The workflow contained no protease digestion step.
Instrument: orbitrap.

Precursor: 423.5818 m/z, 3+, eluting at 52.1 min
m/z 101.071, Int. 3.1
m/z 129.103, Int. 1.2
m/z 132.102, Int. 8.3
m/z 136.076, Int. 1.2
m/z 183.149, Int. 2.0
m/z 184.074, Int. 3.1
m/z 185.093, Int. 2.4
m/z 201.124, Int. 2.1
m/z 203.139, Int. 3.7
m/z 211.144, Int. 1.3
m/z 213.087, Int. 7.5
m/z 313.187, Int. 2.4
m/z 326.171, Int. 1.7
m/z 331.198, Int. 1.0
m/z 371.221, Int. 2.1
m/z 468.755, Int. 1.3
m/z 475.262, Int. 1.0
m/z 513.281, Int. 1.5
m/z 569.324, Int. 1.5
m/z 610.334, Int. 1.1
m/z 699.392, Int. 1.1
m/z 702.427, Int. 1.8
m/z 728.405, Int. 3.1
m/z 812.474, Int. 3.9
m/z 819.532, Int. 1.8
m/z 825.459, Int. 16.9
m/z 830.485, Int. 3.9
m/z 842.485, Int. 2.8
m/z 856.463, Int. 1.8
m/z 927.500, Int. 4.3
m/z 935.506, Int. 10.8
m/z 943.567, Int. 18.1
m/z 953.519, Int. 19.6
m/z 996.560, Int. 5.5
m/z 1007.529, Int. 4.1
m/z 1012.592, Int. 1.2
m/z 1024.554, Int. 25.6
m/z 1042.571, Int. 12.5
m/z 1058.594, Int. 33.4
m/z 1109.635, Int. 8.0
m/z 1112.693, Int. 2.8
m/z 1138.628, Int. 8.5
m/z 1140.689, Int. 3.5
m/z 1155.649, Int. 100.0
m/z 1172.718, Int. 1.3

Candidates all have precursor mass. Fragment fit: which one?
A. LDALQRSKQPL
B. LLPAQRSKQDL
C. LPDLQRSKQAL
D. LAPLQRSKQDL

The answer is LPDLQRSKQAL, option C.

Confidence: 0.99
Fragment assignments:
y10 1155.649
y9 1058.594
y8 943.567
y10-NH3 1138.628
y1 132.102
internal-PD 213.087
y7-H2O 812.474
y7 830.485
y2 203.139
imm. Q 101.071
internal-PD-CO 185.093
y3-H2O 313.187
a2 183.149
y6 702.427
b3 326.171
b10^2 569.324
internal-DLQR 513.281
b2 211.144
internal-PDLQR 610.334
y3 331.198